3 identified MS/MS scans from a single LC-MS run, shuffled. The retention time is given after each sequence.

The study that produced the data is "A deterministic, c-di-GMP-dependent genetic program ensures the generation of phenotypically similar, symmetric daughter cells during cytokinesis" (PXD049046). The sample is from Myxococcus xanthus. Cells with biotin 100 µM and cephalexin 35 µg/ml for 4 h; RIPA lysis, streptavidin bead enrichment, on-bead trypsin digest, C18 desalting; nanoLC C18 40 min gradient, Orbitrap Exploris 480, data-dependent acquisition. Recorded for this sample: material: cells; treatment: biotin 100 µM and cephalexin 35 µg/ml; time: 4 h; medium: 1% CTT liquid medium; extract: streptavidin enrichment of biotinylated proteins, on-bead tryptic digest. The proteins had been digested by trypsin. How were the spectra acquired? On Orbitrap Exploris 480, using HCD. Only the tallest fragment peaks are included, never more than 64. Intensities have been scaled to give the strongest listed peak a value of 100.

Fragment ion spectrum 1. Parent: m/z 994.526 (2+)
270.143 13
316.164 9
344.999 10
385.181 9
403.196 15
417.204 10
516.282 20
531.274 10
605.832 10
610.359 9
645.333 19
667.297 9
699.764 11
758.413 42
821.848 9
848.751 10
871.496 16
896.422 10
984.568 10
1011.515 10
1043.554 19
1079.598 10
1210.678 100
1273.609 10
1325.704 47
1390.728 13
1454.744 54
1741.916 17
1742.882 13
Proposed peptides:
1. FVSSIEDPELILEQNVR (highly likely, 90%)
Marked peaks:
270.143 13 none
316.164 9 b(3)-H2O
344.999 10 none
385.181 9 none
403.196 15 b(4)-H2O
417.204 10 none
516.282 20 y(4)
531.274 10 none
605.832 10 y(10)++
610.359 9 none
645.333 19 y(5)
667.297 9 none
699.764 11 none
758.413 42 y(6)
821.848 9 none
848.751 10 none
871.496 16 y(7)
896.422 10 none
984.568 10 y(8)
1011.515 10 none
1043.554 19 none
1079.598 10 none
1210.678 100 y(10)
1273.609 10 none
1325.704 47 y(11)
1390.728 13 none
1454.744 54 y(12)
1741.916 17 y(15)
1742.882 13 none
RT (min): 32.9

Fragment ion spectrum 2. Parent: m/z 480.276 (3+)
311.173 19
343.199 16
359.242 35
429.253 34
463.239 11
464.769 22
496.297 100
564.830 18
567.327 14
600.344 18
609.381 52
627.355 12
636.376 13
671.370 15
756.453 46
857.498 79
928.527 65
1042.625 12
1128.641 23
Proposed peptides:
1. PAAASLATFIHLAR (almost certain, 99%)
Marked peaks:
311.173 19 b(4)
343.199 16 int AASL
359.242 35 y(3)
429.253 34 y(7)++
463.239 11 none
464.769 22 y(8)++
496.297 100 y(4)
564.830 18 y(10)++
567.327 14 none
600.344 18 y(11)++
609.381 52 y(5)
627.355 12 y(12)-NH3++
636.376 13 none
671.370 15 none
756.453 46 y(6)
857.498 79 y(7)
928.527 65 y(8)
1042.625 12 none
1128.641 23 y(10)
RT (min): 37.7

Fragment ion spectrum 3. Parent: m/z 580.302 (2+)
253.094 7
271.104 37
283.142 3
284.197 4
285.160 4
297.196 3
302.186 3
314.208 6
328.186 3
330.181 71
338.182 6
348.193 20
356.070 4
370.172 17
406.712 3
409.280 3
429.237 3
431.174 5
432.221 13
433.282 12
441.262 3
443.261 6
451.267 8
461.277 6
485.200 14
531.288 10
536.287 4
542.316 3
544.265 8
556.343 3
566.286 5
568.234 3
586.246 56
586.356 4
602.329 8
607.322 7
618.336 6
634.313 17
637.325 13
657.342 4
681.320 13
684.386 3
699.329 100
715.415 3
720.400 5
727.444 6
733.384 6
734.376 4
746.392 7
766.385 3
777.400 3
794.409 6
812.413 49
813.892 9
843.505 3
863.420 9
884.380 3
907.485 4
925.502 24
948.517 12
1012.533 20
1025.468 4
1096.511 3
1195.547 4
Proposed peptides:
1. FSLILTDVDH (almost certain, 99%)
Marked peaks:
253.094 7 y(2)-H2O
271.104 37 y(2)
283.142 3 none
284.197 4 none
285.160 4 none
297.196 3 none
302.186 3 none
314.208 6 int SLI
328.186 3 none
330.181 71 b(3)-H2O
338.182 6 none
348.193 20 b(3)
356.070 4 none
370.172 17 y(3)
406.712 3 y(7)++
409.280 3 none
429.237 3 int LTDV
431.174 5 none
432.221 13 none
433.282 12 a(4)
441.262 3 none
443.261 6 b(4)-H2O
451.267 8 none
461.277 6 b(4)
485.200 14 y(4)
531.288 10 none
536.287 4 none
542.316 3 none
544.265 8 none
556.343 3 none
566.286 5 none
568.234 3 y(5)-H2O
586.246 56 y(5)
586.356 4 none
602.329 8 none
607.322 7 none
618.336 6 none
634.313 17 none
637.325 13 none
657.342 4 none
681.320 13 y(6)-H2O
684.386 3 none
699.329 100 y(6)
715.415 3 none
720.400 5 none
727.444 6 none
733.384 6 none
734.376 4 none
746.392 7 none
766.385 3 none
777.400 3 none
794.409 6 y(7)-H2O
812.413 49 y(7)
813.892 9 none
843.505 3 none
863.420 9 none
884.380 3 none
907.485 4 y(8)-H2O
925.502 24 y(8)
948.517 12 none
1012.533 20 y(9)
1025.468 4 none
1096.511 3 none
1195.547 4 none
RT (min): 29.2